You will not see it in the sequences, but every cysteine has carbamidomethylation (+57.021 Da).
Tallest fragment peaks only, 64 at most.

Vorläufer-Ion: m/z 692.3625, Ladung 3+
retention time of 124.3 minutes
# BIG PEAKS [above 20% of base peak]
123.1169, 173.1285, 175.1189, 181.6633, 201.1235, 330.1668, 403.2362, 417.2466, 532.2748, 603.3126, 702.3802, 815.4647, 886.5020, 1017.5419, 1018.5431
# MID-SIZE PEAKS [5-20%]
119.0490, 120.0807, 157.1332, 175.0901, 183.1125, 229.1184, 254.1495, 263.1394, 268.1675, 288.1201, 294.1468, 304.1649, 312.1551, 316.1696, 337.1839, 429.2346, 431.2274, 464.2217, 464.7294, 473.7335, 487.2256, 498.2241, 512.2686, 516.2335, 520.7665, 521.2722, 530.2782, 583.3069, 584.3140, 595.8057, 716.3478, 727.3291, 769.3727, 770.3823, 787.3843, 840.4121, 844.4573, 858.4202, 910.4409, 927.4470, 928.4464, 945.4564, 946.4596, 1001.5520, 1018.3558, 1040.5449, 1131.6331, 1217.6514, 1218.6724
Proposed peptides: {"TVEVTADAASIMAIVADIER": "99%"}
Formula: C88H151N23O32S; Theoretical neutral mass: 2074.0616 Da; Cleavages seen: 17 of 19; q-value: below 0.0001; Protein: Conserved protein TB18.5 (TB18.5, L7N657); Protein positions: 22-41; Measured neutral mass: 2074.066 Da; Residues the ladder does not order: T1-V2, A6-D7
Identified fragments: y6 at 702.3802 | a2 at 173.1285 | y8 at 886.5020 | y5 at 603.3126 | y7 at 815.4647 | b2 at 201.1235 | y3 at 417.2466 | y9 at 1017.5419 | y4 at 532.2748 | y1 at 175.1189 | b3 at 330.1668 | b10-H2O+i at 928.4464 | b10-H2O at 927.4470 | internal VE at 229.1184 | b9 at 858.4202 | b8 at 787.3843 | b7 at 716.3478 | b9-H2O at 840.4121 | y11 at 1217.6514 | b3-H2O at 312.1551 | b4 at 429.2346 | b5-H2O at 512.2686 | b8-H2O at 769.3727 | b5 at 530.2782 | b2-H2O at 183.1125 | internal TAD at 288.1201 | y2 at 304.1649 | internal IMA at 316.1696 | b10+i at 946.4596 | b10 at 945.4564 | b6-H2O at 583.3069

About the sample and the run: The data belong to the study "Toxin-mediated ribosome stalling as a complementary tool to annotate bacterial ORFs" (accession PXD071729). Organism: Mycobacterium tuberculosis H37Rv. Proteins were subjected to digestion with trypsin. The mass spectrometer used for acquisition was Orbitrap Eclipse.